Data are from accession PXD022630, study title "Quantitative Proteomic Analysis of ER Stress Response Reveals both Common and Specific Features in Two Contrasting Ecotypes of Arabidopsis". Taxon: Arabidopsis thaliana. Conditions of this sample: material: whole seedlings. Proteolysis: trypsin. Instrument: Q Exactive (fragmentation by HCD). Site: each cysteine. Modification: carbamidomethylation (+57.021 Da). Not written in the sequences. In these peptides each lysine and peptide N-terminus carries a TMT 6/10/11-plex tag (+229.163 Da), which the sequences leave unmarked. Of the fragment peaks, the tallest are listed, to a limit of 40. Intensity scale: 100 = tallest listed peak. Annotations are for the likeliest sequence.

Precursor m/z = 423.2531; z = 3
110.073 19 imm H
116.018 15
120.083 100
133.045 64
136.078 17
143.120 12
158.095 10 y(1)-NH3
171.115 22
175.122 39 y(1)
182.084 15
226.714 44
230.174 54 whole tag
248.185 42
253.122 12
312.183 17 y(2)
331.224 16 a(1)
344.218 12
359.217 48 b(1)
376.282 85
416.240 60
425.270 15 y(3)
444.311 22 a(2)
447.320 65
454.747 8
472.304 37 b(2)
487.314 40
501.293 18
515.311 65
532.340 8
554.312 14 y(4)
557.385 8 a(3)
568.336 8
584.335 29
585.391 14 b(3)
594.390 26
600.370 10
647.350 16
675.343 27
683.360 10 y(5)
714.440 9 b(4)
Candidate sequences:
1. EILEEIHR (almost certain, 99%)
Modifications: only the fixed ones
Share of listed intensity explained: 29%
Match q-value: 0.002
Residues the ladder does not order: none